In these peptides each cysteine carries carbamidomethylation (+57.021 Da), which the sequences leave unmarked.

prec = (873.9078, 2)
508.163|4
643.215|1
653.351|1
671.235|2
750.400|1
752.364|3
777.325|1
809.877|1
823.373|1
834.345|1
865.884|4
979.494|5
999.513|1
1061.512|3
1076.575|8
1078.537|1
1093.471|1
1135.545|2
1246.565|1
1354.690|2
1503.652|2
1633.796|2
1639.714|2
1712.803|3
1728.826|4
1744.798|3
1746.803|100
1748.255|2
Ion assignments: 508.163: b4, 671.235: b5, 1076.575: y9, 1354.690: y11, 1503.652: b12, 1746.803: p
Putative peptide: DYNDYPHEWIGLPK, 0.90
Formula: C82H111N19O24 | Calculated mass: 1745.8049 Da | Precursor mass error: -2.2 ppm | Explained intensity: 73% | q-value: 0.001 | Source protein: 3-hydroxyisobutyryl-CoA hydrolase (PDIGIT_LOCUS14501, A0A9W4USK4) | Residues: 434-447 | Organism: Periconia digitata | Neutral mass: 1745.801 Da | Residues whose order the peaks leave open: D1-N3, P6-L12, P13-K14

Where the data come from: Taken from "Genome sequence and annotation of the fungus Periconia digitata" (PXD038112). The sample was prepared from Periconia digitata. Experimental condition: strain: Y3 (CNCM I-4278); material: mycelium. The proteins were cleaved with trypsin. Acquired on timsTOF Pro.